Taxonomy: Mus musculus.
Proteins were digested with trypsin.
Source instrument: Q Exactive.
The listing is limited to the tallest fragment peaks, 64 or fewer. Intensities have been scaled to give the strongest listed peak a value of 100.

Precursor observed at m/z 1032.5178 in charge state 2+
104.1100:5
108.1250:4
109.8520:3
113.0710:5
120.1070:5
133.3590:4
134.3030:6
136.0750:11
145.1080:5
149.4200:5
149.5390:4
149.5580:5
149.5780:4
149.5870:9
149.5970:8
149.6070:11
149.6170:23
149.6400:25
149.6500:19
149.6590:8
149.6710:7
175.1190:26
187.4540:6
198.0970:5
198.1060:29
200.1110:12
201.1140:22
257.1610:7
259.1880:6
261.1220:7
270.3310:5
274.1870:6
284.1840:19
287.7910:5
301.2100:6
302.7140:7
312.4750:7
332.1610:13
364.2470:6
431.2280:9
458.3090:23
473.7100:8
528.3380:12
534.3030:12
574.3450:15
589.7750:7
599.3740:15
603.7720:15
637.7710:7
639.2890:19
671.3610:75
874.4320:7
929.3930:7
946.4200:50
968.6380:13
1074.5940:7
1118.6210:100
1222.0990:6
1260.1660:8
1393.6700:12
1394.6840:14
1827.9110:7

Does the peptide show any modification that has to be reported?
Yes. Present: an iTRAQ 4-plex tag on the N-terminus, deamidation on N5 and carbamidomethylation on C6.

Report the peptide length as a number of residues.
Number of residues: 17.

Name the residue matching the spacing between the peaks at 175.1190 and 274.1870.
A residue mass of 99.0684, that of valine (V), matches the observed gap of 99.0680.

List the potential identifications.
(+144.10)-RPSAN(+0.98)C(+57.02)DPYAVTEAIVR (high, 98%)

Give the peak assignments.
{"imm. Y": 136.0750, "cleaved tag": 145.1080, "y(1)": 175.1190, "y(2)-NH3": 257.1610, "internal PY": 261.1220, "y(2)": 274.1870, "b(1)": 301.2100, "internal PYA": 332.1610, "internal PYAV": 431.2280, "y(4)": 458.3090, "b(9)++": 603.7720, "b(10)++": 639.2890, "b(5)": 671.3610, "b(7)-NH3": 929.3930, "b(7)": 946.4200, "y(10)": 1118.6210, "y(12)": 1393.6700, "y(12) M+1": 1394.6840}